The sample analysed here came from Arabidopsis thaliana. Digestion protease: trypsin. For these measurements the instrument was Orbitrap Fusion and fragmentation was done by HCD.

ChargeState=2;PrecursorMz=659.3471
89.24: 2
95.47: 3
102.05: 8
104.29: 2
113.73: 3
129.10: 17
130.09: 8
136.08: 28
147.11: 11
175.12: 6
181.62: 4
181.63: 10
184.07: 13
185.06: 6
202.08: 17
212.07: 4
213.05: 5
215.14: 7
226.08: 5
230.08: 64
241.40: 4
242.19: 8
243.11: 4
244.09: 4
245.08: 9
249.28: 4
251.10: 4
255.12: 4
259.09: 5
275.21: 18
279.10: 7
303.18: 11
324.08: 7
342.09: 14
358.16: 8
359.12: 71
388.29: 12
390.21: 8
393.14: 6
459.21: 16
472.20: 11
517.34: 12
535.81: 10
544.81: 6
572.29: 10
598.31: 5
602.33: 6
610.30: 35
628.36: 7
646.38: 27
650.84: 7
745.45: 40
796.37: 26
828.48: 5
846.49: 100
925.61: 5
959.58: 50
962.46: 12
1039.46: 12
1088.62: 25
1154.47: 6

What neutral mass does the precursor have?
It is 1316.680 Da, since (m/z − 1.00728) × 2 gives that value.

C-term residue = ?
Lysine, written K.

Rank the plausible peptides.
1. NDELTVEELKK 99%

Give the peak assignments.
immonium E (102.05), y1-H2O (129.10), y1-NH3 (130.09), y1 (147.11), a2 (202.08), b2-H2O (212.07), b2-NH3 (213.05), internal LT (215.14), b2 (230.08), internal LK (242.19), internal DE (245.08), internal EE (259.09), y2 (275.21), b3-NH3 (342.09), internal DEL (358.16), b3 (359.12), y3 (388.29), internal DELT (459.21), b4 (472.20), y4 (517.34), y9-H2O^2 (535.81), y9^2 (544.81), y10^2 (602.33), y5-H2O (628.36), y5 (646.38), parent-NH3^2 (650.84), y6 (745.45), y7-H2O (828.48), y7 (846.49), y8 (959.58), y9 (1088.62)

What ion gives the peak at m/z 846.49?
The peak at m/z 846.49 comes from y7, that is, the last 7 residues (TVEELKK), charge 1+.

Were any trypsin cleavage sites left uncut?
No cut occurred after K10, so the count is 1.

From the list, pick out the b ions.
b2, b3 and b4.